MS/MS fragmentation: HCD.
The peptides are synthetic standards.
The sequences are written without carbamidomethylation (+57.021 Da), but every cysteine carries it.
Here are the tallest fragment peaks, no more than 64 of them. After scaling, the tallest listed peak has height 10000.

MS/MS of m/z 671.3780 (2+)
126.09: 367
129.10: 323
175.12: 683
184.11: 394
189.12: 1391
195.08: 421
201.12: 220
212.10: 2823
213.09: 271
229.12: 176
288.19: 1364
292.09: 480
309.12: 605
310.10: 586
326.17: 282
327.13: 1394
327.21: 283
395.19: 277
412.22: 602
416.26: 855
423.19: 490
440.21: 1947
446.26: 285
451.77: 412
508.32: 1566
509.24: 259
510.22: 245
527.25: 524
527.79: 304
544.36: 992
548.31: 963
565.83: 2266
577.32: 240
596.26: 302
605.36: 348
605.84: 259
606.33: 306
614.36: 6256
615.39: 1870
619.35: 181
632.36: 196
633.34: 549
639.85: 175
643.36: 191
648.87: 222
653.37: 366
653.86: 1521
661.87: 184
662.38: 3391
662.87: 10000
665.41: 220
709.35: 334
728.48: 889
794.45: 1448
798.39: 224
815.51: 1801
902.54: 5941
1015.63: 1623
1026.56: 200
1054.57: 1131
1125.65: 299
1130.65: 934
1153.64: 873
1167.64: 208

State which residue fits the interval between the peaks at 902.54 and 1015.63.
The two peaks differ by 113.09; this matches leucine or isoleucine (L/I), residue mass 113.08.

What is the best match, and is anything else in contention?
1. NPDISSLAKQLR (prob. 99%)

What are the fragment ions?
175.12 -> y1; 184.11 -> a2; 195.08 -> b2-NH3; 201.12 -> internal IS; 212.10 -> b2; 213.09 -> internal PD; 229.12 -> internal DI; 309.12 -> b3-H2O; 310.10 -> b3-NH3; 326.17 -> internal PDI; 327.13 -> b3; 412.22 -> a4; 416.26 -> y3; 423.19 -> b4-NH3; 440.21 -> b4; 451.77 -> y8++; 508.32 -> y9++; 509.24 -> b5-H2O; 510.22 -> b5-NH3; 527.25 -> b5; 544.36 -> y4; 565.83 -> y10++; 596.26 -> b6-H2O; 605.36 -> y11-H2O++; 605.84 -> y11-NH3++; 614.36 -> y11++; 615.39 -> y5; 662.38 -> precursor-H2O++; 662.87 -> precursor-NH3++; 709.35 -> b7-H2O; 728.48 -> y6; 815.51 -> y7; 902.54 -> y8; 1015.63 -> y9; 1130.65 -> y10; 1167.64 -> b11

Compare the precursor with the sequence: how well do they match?
We calculate m/z 671.3779, so the error is +0.2 ppm.

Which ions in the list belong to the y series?
y1, y3, y4, y5, y6, y7, y8, y9, y10 and y11.

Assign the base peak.
m/z 662.87: precursor-NH3++, the whole peptide after loss of ammonia.